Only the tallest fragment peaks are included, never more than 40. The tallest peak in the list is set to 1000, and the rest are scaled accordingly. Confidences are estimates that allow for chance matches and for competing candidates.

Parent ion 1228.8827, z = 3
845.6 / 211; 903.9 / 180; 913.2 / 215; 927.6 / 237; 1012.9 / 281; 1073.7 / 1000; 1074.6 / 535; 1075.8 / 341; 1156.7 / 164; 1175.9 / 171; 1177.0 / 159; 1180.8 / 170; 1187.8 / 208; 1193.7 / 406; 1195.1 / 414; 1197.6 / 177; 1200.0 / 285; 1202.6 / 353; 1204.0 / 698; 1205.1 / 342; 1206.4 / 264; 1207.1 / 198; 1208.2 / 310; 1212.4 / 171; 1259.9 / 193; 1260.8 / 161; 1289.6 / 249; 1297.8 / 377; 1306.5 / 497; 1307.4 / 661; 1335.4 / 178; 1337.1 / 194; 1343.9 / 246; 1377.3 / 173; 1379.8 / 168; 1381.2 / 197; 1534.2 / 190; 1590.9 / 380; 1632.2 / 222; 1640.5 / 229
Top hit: NTQVAAHNPSGGSETTTAVEAADTNGEPNDENVETR as its M+1 isotope - 15%; else N[Deamidated]TQVAAHNPSGGSETTTAVEAADTNGEPNDENVETR - 10%; else NTQVAAHNPSGGSETTTAVEAADTN[Deamidated]GEPNDENVETR - 10%; else NTQVAAHN[Deamidated]PSGGSETTTAVEAADTNGEPNDENVETR - 10%; else something unlisted - 55%
Measured neutral mass: 3683.626 Da (M+1 peak)
Annotated peaks for the leading candidate:
1073.7 y9+
1074.6 y9+ iso1
1306.5 b27++
1590.9 b32++
1202.6 y10+
1012.9 b21++
1640.5 b33++

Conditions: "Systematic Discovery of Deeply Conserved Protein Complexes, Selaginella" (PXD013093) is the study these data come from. Sample origin: Selaginella moellendorffii. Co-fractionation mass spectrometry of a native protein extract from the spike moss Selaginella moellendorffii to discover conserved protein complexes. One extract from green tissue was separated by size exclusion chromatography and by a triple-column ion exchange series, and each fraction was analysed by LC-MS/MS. Sample conditions: run type: fraction series; material: green tissue; extract: native protein extract, size exclusion chromatography; fraction: SEC fraction 05. Peptides were produced with trypsin as the protease. MS instrument: Orbitrap Fusion Lumos. Expect fragment mass errors of up to 0.5 m/z.